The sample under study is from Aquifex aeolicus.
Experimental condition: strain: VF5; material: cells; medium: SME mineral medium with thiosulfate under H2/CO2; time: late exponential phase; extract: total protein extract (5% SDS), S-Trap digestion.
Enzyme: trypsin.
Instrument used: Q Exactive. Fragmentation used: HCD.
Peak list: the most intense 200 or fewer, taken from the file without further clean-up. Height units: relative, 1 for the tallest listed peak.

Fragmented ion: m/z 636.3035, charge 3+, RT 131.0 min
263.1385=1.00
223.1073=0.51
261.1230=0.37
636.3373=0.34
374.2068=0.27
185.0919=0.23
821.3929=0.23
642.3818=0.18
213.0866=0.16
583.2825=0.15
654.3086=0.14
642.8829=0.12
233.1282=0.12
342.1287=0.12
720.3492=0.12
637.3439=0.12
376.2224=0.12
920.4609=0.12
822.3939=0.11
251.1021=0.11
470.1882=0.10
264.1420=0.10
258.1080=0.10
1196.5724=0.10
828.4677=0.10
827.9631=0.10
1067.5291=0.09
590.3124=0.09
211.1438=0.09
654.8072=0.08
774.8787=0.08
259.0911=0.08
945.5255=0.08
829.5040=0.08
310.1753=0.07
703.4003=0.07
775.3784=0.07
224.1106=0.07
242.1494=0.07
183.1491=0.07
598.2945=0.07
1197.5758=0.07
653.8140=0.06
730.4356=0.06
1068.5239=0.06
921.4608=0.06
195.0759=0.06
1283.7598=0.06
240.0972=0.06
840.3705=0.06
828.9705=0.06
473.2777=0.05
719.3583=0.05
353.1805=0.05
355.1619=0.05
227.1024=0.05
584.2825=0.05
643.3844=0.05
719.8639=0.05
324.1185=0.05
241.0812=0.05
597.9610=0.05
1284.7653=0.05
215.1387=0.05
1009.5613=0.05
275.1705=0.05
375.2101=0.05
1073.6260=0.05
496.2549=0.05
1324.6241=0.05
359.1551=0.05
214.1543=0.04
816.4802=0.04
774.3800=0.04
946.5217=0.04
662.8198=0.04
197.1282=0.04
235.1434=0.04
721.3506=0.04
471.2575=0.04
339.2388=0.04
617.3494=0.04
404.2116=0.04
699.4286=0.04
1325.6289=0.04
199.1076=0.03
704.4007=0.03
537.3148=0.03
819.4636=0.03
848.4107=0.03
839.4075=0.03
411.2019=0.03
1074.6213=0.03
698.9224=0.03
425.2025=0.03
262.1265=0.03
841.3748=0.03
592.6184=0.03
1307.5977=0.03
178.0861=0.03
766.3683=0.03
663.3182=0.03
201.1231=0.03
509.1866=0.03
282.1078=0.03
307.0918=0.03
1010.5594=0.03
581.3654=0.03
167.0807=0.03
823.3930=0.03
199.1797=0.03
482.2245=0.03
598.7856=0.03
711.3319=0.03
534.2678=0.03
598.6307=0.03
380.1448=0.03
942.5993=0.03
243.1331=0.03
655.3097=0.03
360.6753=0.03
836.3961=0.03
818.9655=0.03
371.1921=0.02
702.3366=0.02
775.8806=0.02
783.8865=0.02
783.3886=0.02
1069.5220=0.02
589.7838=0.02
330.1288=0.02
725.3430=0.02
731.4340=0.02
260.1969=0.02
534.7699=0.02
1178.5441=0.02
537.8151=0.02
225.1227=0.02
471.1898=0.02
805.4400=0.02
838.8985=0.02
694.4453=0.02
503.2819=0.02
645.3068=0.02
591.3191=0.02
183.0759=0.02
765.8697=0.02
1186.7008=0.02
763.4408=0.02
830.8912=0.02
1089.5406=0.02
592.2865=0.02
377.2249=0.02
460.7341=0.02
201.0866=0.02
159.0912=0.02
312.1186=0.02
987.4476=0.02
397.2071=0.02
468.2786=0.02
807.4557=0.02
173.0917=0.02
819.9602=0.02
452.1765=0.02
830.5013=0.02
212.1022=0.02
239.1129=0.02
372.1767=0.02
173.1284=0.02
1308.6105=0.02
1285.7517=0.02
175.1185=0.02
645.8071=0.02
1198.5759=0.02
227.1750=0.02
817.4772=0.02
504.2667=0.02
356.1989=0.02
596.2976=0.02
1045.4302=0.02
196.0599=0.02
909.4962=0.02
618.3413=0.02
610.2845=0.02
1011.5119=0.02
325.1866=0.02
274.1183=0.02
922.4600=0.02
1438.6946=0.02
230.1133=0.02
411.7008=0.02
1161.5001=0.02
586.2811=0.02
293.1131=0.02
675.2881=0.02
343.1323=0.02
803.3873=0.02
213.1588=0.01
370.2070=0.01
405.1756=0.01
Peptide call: DPEQIQEFVTHSWYK
Estimated probability: 99%
Formula: C88H123N21O27
Explained intensity: 29%
Taxon: Aquifex aeolicus
Specificity: one end was not made by the enzyme
Peak labels: imm. W (159.0912) | a2 (185.0919) | b2-18 (195.0759) | b2 (213.0866) | y2 (310.1753) | b3-18 (324.1185) | b3 (342.1287) | b3 iso1 (343.1323) | int EQI-18 (353.1805) | int PEQ (355.1619) | y5^2 (360.6753) | int QIQ (370.2070) | int EQI (371.1921) | int QEF (405.1756) | y6^2 (411.2019) | y6^2 iso1 (411.7008) | b4-18 (452.1765) | y7^2 (460.7341) | b4 (470.1882) | b4 iso1 (471.1898) | y3 (496.2549) | y8^2 (534.2678) | y8^2 iso1 (534.7699) | y9-18^2 (589.7838) | y14^3 (597.9610) | y14^3 iso1 (598.2945) | y14^3 iso2 (598.6307) | y9^2 (598.7856) | y5-18 (702.3366) | b6 (711.3319) | y11^2 (719.3583) | y11^2 iso1 (719.8639) | y5 (720.3492) | y5 iso1 (721.3506) | int PEQIQE (725.3430) | y12-18^2 (774.3800) | y12-17^2 (774.8787) | y12-17^2 iso1 (775.3784) | y12-17^2 iso2 (775.8806) | y12^2 (783.3886) | y12^2 iso1 (783.8865) | y6-18 (803.3873) | y6 (821.3929) | y6 iso1 (822.3939) | y6 iso2 (823.3930) | y13-18^2 (838.8985) | y13-17^2 (839.4075) | b7 (840.3705) | b7 iso1 (841.3748) | y7 (920.4609) | y7 iso1 (921.4608) | y7 iso2 (922.4600) | b8 (987.4476) | y8 (1067.5291) | y8 iso1 (1068.5239) | y8 iso2 (1069.5220) | y9 (1196.5724) | y9 iso1 (1197.5758) | y9 iso2 (1198.5759) | b11-17 (1307.5977) | b11-17 iso1 (1308.6105) | b11 (1324.6241) | b11 iso1 (1325.6289)